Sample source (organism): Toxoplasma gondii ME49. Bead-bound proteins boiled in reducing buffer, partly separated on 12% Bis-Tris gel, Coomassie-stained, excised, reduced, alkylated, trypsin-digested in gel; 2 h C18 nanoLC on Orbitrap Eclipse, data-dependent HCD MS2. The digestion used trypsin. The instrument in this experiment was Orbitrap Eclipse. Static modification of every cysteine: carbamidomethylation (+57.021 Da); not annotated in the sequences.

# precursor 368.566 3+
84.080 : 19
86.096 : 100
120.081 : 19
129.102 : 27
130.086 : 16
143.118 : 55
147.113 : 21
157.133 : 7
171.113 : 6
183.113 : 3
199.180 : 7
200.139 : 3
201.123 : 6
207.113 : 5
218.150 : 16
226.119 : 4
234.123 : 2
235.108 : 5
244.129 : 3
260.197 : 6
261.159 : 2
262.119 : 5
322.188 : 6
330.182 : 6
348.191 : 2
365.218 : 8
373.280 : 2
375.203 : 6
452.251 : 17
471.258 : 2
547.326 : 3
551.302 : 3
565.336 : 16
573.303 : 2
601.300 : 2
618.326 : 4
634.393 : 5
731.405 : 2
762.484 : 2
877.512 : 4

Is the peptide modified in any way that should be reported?
Nope.

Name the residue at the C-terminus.
Lysine (K).

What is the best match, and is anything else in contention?
ILDKNFLIK (confidence 0.99)

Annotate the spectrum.
147.113 y1, 260.197 y2, 373.280 y3, 634.393 y5, 762.484 y6, 877.512 y7, 731.405 b6, 129.102 y1-H2O, 130.086 y1-NH3, 199.180 a2, 234.123 NF-CO internal, 244.129 DK internal, 261.159 FL internal, 262.119 NF internal, 375.203 NFL internal, 471.258 LDKN internal, 84.080 imm(K-NH3), 86.096 imm(L/I), 120.081 imm(F)

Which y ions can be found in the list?
y1, y2, y3, y5, y6 and y7.

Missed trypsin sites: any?
1 left uncut: after K4.